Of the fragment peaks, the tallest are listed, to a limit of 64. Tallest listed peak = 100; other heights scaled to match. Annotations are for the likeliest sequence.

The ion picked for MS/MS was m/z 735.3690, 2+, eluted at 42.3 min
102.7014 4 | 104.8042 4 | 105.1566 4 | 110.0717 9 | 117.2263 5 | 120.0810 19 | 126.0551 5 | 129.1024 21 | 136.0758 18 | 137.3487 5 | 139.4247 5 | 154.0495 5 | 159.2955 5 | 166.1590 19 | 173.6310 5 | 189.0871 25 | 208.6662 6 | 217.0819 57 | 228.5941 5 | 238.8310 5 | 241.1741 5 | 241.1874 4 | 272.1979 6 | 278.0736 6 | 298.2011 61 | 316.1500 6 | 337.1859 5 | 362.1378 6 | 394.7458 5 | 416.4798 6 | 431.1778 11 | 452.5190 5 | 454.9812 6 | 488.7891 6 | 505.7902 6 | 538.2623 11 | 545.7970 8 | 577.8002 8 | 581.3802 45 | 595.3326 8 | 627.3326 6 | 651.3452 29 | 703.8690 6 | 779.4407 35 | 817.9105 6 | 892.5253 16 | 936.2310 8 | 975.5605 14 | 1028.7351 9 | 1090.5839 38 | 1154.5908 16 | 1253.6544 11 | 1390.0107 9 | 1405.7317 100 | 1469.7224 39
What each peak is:
538.2623,y4
651.3452,y5 +I
779.4407,y6 +K
892.5253,y7 +L
1154.5908,y9 +DM(+15.99)
577.8002,y9 2+
1253.6544,y10 +V
627.3326,y10 2+
217.0819,b2 +SE
316.1500,b3 +V
431.1778,b4 +D
975.5605,y8-CH4SO
1090.5839,y9-CH4SO
545.7970,y9-CH4SO 2+
595.3326,y10-CH4SO 2+
189.0871,a2
1469.7224,precursor
362.1378,internal VDM(+15.99)
120.0810,imm. F
Top hit: SEVDM(+15.99)LKIRSEF (almost certain)
Molecular formula: C63H104N16O22S
Calculated mass: 1468.7232 Da
Mass error: +0.2 ppm
Intensity explained: 46%
Measured neutral mass: 1468.723 Da
Order not shown by the fragments: S1-E2, R9-F12

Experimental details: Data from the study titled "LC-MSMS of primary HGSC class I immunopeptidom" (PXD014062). Organism: Homo sapiens. Sample details: material: ovarian tumor tissue; clinical group: high-grade serous ovarian carcinoma; extract: MHC class I immunoprecipitated peptides (W6/32). Digestion protocol: none (no protease). Spectra were acquired on Q Exactive HF.